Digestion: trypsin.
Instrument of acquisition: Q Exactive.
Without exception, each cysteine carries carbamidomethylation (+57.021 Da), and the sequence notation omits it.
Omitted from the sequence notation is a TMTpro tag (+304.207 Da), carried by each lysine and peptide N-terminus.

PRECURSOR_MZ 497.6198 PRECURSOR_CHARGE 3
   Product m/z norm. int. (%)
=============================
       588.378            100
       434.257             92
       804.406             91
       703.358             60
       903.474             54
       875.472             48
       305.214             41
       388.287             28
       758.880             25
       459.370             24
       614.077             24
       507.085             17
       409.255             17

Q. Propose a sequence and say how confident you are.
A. EPGDTVHK, 95%

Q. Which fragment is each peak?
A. 305.21: tag ion, 434.26: b1, 588.38: y2, 703.36: b4, 804.41: b5, 903.47: b6

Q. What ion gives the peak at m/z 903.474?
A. m/z 903.474 is labelled b6, which refers to the first 6 residues (EPGDTV), charge 1+.

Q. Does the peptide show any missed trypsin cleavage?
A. No site was missed.

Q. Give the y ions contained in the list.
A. y2.